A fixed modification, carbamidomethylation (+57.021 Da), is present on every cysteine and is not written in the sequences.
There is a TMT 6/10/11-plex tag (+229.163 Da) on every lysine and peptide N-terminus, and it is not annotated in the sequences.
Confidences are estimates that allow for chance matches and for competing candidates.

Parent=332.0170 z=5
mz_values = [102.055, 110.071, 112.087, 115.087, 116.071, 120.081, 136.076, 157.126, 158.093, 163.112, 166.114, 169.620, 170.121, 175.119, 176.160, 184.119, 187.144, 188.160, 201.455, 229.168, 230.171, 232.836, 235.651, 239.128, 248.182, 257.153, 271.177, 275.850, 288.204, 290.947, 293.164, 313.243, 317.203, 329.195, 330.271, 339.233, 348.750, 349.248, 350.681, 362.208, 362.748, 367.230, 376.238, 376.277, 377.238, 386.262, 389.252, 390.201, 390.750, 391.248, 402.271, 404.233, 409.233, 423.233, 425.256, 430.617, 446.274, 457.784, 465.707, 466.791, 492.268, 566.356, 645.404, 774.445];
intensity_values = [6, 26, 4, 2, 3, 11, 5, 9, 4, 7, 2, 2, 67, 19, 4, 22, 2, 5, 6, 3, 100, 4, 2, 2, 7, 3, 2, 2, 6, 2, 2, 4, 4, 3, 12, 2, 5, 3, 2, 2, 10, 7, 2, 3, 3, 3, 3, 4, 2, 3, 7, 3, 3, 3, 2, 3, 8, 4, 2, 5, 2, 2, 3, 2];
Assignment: HKEKGTIR, probability 0.99
Formula: C65[13C]12H133N18[15N]3O18
Explained intensity: 51%
Backbone bonds with an ion: 7 of 7
Taxon: Mus musculus
Measured neutral mass: 1655.049 Da
Peak labels: {"imm(E)": 102.055, "imm(H)": 110.071, "imm(R-NH3)": 112.087, "y1-NH3": 158.093, "y1": 175.119, "b1²⁺": 184.119, "tag ion": 230.171, "y2-NH3": 271.177, "y2": 288.204, "a1": 339.233, "b2²⁺": 362.748, "b1": 367.230, "y3": 389.252, "y5²⁺": 402.271, "y7³⁺": 430.617, "y4": 446.274, "y6-H2O²⁺": 457.784, "y6²⁺": 466.791}

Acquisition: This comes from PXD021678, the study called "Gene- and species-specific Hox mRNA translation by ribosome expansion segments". Origin (species): Mus musculus. Recorded for this sample: strain: C3H/10T1/2; material: cell lysate; extract: 4xS1m aptamer RNA pulldown, RNase A eluate. Digested with trypsin. Spectra from LTQ Orbitrap Elite, fragmentation method HCD.